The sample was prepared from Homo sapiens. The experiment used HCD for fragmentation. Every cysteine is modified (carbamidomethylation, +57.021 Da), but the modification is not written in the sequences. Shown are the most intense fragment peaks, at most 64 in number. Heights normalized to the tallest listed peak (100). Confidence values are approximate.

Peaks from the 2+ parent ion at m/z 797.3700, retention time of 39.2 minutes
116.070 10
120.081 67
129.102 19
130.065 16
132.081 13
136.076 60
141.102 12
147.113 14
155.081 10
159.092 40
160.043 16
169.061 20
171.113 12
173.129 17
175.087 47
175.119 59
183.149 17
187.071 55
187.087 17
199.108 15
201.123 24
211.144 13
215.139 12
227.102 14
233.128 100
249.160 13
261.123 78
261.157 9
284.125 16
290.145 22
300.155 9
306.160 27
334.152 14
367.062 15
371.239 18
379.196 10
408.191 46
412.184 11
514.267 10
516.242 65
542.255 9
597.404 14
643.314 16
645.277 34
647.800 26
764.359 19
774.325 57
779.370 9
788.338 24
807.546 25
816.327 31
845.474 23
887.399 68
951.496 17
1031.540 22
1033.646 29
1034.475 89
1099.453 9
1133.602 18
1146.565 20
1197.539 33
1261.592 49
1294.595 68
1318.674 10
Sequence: EGLPYFLEEPEDR, 0.90
Modifications: none
Molecular formula: C72H104N16O25
Precursor error: -6.5 ppm
Share of listed intensity explained: 55%
From protein: Tyrosine-protein kinase receptor UFO (AXL, P30530)
Residues: 136-148
Residues the ladder does not order: E1-G2, F6-L7, P10-E11
Matched peaks: 175.119 [y1] | 290.145 [y2] | 516.242 [y4] | 645.277 [y5] | 774.325 [y6] | 1034.475 [y8] | 1197.539 [y9] | 1294.595 [y10] | 647.800 [y10^2] | 187.071 [b2] | 300.155 [b3] | 169.061 [b2-H2O] | 379.196 [b4-H2O] | 542.255 [b5-H2O] | 171.113 [internal GL] | 183.149 [internal LP-CO] | 199.108 [internal EP-CO] | 211.144 [internal LP] | 227.102 [internal EP] | 233.128 [internal PY-CO] | 261.123 [internal PY] | 408.191 [internal PYF] | 120.081 [F immonium] | 136.076 [Y immonium]
Probably co-isolated: FWDDGESLEVLER/2 at m/z 797.87, with 334.152 [b2] | 845.474 [y7] | 1031.540 [y9] | 1146.565 [y10] | 1261.592 [y11]